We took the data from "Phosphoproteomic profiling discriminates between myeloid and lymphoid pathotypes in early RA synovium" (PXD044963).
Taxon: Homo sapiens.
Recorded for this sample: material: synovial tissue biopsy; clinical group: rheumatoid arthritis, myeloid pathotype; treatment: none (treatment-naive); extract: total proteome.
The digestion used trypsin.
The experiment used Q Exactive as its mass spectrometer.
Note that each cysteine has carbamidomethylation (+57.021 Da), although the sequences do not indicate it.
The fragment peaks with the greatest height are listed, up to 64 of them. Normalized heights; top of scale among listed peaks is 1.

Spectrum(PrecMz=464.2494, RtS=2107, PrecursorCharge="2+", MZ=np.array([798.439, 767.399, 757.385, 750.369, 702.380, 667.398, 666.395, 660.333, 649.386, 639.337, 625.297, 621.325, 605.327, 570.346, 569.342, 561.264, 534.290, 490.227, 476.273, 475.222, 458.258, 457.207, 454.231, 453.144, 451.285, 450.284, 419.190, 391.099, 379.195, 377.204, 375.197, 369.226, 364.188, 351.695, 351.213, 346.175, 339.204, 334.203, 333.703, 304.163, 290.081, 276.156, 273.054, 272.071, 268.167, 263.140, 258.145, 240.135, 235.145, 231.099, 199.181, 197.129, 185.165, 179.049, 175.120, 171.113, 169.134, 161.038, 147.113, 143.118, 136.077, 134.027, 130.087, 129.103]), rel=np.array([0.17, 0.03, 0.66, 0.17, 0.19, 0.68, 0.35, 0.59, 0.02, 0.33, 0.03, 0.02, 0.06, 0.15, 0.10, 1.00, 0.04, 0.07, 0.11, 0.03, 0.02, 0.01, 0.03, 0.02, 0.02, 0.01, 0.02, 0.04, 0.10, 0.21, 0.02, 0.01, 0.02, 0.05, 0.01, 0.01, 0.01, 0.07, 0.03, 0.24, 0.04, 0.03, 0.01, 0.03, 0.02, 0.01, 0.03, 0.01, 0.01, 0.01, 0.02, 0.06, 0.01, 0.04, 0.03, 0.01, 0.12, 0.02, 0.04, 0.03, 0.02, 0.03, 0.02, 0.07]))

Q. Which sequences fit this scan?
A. AVPVAADQ[+0.9840]R
Assignment confidence: very strong, 99%

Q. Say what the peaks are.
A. 561.264 [y5]; 757.385 [y7]; 660.333 [y6]; 304.163 [y2]; 169.134 [VP-CO internal]; 379.195 [y7²⁺]; 490.227 [y4]; 197.129 [VP internal]; 454.231 [PVAAD internal]; 143.118 [a2]; 175.120 [y1]; 268.167 [b3]; 419.190 [y3]; 339.204 [PVAA internal]; 171.113 [b2]

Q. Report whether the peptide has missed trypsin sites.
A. It has none.

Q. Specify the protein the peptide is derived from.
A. Tenascin-X (TNXB, P22105), residues 3492 to 3500.